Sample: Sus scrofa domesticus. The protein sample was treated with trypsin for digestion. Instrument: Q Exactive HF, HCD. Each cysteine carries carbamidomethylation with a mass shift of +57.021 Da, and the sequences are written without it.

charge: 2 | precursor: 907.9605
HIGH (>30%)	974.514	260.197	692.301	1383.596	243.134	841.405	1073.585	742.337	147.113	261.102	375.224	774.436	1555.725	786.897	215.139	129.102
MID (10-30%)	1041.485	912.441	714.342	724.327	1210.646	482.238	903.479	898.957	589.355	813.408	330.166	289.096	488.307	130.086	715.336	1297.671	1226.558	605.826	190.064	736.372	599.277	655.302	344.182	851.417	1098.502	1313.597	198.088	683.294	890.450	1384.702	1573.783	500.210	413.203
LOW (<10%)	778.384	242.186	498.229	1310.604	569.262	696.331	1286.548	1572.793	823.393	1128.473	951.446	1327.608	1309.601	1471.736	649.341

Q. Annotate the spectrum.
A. 147.113 = y1; 260.197 = y2; 375.224 = y3; 488.307 = y4; 589.355 = y5; 774.436 = y7; 903.479 = y8; 974.514 = y9; 1073.585 = y10; 1210.646 = y11; 605.826 = y11²⁺; 1297.671 = y12; 649.341 = y12²⁺; 1384.702 = y13; 1471.736 = y14; 736.372 = y14²⁺; 1572.793 = y15; 786.897 = y15²⁺; 851.417 = y16²⁺; 243.134 = b2; 344.182 = b3; 742.337 = b7; 841.405 = b8; 912.441 = b9; 1041.485 = b10; 1098.502 = b11; 1226.558 = b12; 1327.608 = b13; 1555.725 = b15; 129.102 = y1-H2O; 130.086 = y1-NH3; 242.186 = y2-H2O; 778.384 = y15-NH3²⁺; 413.203 = b4-H2O; 724.327 = b7-H2O; 823.393 = b8-H2O; 1309.601 = b13-H2O; 655.302 = b13-H2O²⁺; 215.139 = a2; 714.342 = a7; 813.408 = a8; 898.957 = precursor-H2O²⁺; 330.166 = int(TLD); 1310.604 = b13-H2O 13C; 1573.783 = y15 13C

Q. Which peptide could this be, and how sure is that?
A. IETSSSHVAEGQTLDLK
P(correct): 99%

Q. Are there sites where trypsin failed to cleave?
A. No site was missed.

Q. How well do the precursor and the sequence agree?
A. The computed m/z is 907.9602; the error is therefore +0.4 ppm.